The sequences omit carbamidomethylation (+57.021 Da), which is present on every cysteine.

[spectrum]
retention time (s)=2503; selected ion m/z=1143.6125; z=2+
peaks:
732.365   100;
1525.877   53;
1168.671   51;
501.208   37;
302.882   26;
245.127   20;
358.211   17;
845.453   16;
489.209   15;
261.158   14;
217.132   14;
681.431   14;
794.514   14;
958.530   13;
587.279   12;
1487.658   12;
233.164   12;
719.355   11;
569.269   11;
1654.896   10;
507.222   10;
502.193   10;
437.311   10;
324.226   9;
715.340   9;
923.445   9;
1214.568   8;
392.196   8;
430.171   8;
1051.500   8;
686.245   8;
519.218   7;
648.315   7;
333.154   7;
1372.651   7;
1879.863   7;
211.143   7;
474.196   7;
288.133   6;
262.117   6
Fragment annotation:
ion	m/z
y3 +NPK	358.211
y6 +PNY	732.365
y7 +I	845.453
y8 +L	958.530
y10 +PI	1168.671
y13 +PFL	1525.877
y14 +E	1654.896
b5	519.218
y6-NH3	715.340
b4-H2O	430.171
b5-H2O	501.208
b5-NH3	502.193
internal LP	211.143
internal PF-CO	217.132
internal FL-CO	233.164
internal PF	245.127
internal FL	261.158
internal FN	262.117
internal LPI	324.226
internal FNA	333.154
internal LPIL	437.311
internal PNYN	489.209
internal PFLPIL	681.431
Candidate: EGFNALEPFLPILIPNYNPK
P(correct): 90%
Modified residues: none; Calculated monoisotopic mass: 2285.2096 Da; Precursor mass error: +0.4 ppm; Share of listed intensity explained: 73%; Bond coverage: 8 of 19; Protein match: Small ribosomal subunit protein mS29 (Dap3, Q9ER88); Observed mass: 2285.210 Da

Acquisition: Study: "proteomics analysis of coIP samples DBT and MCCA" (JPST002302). Taxon: Mus musculus. Sample details: genotype: wild type; treatment: anti-MCCA antibody pull-down. The proteins had been digested by trypsin. The measurements used Q Exactive as the mass spectrometer and HCD for fragmentation.